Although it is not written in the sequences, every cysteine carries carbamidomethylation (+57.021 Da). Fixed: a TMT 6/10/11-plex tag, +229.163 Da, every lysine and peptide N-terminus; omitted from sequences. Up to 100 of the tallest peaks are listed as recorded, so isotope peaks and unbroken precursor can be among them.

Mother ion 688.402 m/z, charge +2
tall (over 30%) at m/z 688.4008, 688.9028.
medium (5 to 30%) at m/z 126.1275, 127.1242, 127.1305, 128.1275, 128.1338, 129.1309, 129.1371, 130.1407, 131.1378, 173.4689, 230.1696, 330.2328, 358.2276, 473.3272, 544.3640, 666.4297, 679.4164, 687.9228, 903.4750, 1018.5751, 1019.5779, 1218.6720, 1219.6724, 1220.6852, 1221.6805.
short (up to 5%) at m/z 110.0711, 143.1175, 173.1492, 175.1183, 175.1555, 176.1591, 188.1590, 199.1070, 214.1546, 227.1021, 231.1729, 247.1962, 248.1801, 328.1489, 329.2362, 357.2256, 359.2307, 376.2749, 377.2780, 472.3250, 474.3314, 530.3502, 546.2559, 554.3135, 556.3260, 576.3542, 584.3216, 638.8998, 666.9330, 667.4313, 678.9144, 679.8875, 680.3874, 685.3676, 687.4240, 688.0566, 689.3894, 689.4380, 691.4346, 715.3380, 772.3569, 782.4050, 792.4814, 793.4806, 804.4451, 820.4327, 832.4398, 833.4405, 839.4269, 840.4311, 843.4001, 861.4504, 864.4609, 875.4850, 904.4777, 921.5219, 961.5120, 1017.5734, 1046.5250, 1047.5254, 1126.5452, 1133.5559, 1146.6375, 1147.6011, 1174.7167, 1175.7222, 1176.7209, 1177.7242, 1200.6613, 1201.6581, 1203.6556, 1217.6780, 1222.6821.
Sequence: QPETFAPK
How sure: 99%
PTMs: only the fixed ones
Theoretical neutral mass: 1374.7913 Da
Cleavages seen: 7 of 7
Taxon: Chaetomium thermophilum
Neutral mass: 1374.789 Da
Identified fragments: tag reporter (126.1275); tag reporter (127.1242); tag reporter (127.1305); tag reporter (128.1275); tag reporter (128.1338); tag reporter (129.1309); tag reporter (129.1371); tag reporter (130.1407); tag reporter (131.1378); int. PE-CO (199.1070); int. PE (227.1021); intact tag (230.1696); intact tag+i (231.1729); int. PET (328.1489); a(1) (330.2328); b(1) (358.2276); b(1)+i (359.2307); y(1) (376.2749); y(1)+i (377.2780); y(2) (473.3272); y(2)+i (474.3314); y(3) (544.3640); int. PETFA (546.2559); a(3) (556.3260); b(3) (584.3216); precursor-NH3(2+) (679.8875); precursor-NH3(2+)+i (680.3874); b(4) (685.3676); precursor(2+) (688.4008); precursor(2+)+i (688.9028); y(4) (691.4346); y(5) (792.4814); y(5)+i (793.4806); a(5) (804.4451); b(5) (832.4398); b(5)+i (833.4405); a(6) (875.4850); b(6) (903.4750); b(6)+i (904.4777); y(6) (921.5219); y(7) (1018.5751); y(7)+i (1019.5779)

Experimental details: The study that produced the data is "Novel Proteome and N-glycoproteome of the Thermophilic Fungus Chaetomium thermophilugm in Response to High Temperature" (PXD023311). This one is from Thermochaetoides thermophila. Recorded for this sample: strain: CGMCC 3.17990; material: mycelium; medium: CCM medium; time: 3 days growth; temperature: 30, 50 and 55 °C mixed in one TMT set; fraction: 3. For digestion, trypsin was used. The measurements used Q Exactive Plus as the mass spectrometer and HCD for fragmentation.